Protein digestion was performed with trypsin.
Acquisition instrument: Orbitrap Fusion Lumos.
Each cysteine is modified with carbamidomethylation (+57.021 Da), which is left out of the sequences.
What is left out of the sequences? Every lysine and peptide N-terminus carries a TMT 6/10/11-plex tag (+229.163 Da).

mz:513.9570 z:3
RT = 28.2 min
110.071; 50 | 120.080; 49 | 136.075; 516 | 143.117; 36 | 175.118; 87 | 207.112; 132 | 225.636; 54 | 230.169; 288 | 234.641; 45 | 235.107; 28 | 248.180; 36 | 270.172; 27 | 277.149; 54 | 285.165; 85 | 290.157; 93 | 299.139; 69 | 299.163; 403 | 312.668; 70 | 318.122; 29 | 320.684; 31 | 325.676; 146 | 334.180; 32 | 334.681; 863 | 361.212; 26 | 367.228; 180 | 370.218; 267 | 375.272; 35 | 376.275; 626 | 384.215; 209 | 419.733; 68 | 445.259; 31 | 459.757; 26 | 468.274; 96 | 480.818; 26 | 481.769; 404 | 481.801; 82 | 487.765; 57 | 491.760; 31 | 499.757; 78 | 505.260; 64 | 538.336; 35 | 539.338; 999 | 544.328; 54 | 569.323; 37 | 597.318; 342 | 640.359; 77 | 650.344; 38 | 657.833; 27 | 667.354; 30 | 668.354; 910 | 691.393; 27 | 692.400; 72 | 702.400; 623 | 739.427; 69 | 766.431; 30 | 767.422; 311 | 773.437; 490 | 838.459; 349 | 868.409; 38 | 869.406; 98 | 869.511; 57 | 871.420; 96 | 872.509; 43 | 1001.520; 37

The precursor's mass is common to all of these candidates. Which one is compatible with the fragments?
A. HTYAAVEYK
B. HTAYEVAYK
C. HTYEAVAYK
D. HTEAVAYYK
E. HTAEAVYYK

(D)
The matched b and y ions number 7 for A, 7 for B, 7 for C, 18 for D and 13 for E.

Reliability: near certain, 99%
Assignments: 110.071 -> H immonium | 136.075 -> Y immonium | 207.112 -> internal-AY-CO | 225.636 -> b_2-H2O(2+) | 230.169 -> cleaved tag | 234.641 -> b_2(2+) | 235.107 -> internal-AY | 270.172 -> y_2(2+) | 290.157 -> b_3-H2O(2+) | 299.163 -> b_3(2+) | 325.676 -> b_4-H2O(2+) | 334.681 -> b_4(2+) | 367.228 -> b_1 | 376.275 -> y_1 | 384.215 -> b_5(2+) | 419.733 -> b_6(2+) | 468.274 -> b_2 | 539.338 -> y_2 | 569.323 -> a_3 | 597.318 -> b_3 | 640.359 -> a_4 | 650.344 -> b_4-H2O | 668.354 -> b_4 | 702.400 -> y_3 | 739.427 -> a_5 | 767.422 -> b_5 | 773.437 -> y_4 | 838.459 -> b_6 | 872.509 -> y_5 | 1001.520 -> b_7